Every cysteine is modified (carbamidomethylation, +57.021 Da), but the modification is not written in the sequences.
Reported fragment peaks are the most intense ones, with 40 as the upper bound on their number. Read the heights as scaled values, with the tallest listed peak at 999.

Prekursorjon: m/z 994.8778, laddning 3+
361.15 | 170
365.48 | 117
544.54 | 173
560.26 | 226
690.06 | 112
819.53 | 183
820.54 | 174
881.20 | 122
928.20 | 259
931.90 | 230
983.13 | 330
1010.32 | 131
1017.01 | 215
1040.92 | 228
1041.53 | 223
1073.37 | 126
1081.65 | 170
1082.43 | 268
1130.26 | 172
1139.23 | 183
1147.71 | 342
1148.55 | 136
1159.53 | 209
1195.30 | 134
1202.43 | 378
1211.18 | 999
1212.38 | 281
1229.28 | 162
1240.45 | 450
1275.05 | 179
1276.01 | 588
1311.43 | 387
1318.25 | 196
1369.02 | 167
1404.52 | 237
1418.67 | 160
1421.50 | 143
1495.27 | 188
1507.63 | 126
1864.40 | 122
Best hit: FTVLTPVGLLPIAVSGADIDALMQGAADAR
Reliability: 90%
Modified residues: none; Chemical formula: C133H220N34O41S; Error: +7.4 ppm; Backbone bonds with an ion: 12 of 29; Protein match: Glucose-6-phosphate isomerase (pgi, A0A2T5IJ61); Observed mass: 2981.612 Da; Order taken from the database: T2-V3, L4-T5, P6-L10, P11-L22
Peak labels: y3 (361.15), y6 (560.26), b21-H2O²⁺ (1017.01), b10 (1041.53), b22²⁺ (1082.43), b23-H2O²⁺ (1139.23), b23²⁺ (1147.71), y25²⁺ (1211.18), b25²⁺ (1240.45), b26²⁺ (1276.01), b27²⁺ (1311.43), y27²⁺ (1318.25), b28²⁺ (1369.02), b29²⁺ (1404.52), y29²⁺ (1418.67)

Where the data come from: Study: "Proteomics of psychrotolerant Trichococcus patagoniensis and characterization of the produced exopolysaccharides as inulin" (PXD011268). Species: Trichococcus patagoniensis. The sample: strain: DSM 18806T; material: cells; treatment: growth at 30 °C; extract: French press lysate, in-gel tryptic digest; fraction: gel slice c. Proteolysis was carried out with trypsin. Setup: LTQ Orbitrap, CID. Fragment m/z values are accurate only to about 0.5.